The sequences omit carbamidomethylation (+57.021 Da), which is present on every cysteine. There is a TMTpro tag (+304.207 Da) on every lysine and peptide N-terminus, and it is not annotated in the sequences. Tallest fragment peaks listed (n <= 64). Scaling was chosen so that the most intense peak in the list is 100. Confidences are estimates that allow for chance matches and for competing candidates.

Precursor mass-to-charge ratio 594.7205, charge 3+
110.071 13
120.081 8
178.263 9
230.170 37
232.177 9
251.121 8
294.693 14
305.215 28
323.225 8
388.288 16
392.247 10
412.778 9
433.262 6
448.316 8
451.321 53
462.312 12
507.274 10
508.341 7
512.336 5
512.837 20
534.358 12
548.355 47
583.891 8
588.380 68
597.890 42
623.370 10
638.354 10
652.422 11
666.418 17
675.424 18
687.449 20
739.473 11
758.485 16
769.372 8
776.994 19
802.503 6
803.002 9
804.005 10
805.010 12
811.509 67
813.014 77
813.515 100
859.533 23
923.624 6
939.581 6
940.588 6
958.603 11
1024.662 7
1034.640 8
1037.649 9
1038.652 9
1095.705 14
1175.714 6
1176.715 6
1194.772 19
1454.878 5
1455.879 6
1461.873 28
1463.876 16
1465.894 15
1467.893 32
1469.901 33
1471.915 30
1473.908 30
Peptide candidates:
1. SKVTAVHK (firm)
Theoretical neutral mass: 1781.1345 Da
Precursor mass error: +2.9 ppm
Bond coverage: 7 of 7
Residues the ladder does not order: none
What each peak is:
- 451.321: y(1)
- 588.380: y(2)
- 294.693: y(2)++
- 687.449: y(3)
- 758.485: y(4)
- 859.533: y(5)
- 958.603: y(6)
- 392.247: b(1)
- 412.778: b(2)++
- 923.624: b(3)
- 462.312: b(3)++
- 1024.662: b(4)
- 512.837: b(4)++
- 1095.705: b(5)
- 548.355: b(5)++
- 1194.772: b(6)
- 597.890: b(6)++
- 666.418: b(7)++
- 940.588: y(6)-H2O
- 110.071: H immonium
- 305.215: whole tag

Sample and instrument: Sample species: Mus musculus. Protease for the digest: trypsin. Fragment spectra were generated by HCD and measured on Orbitrap Fusion Lumos.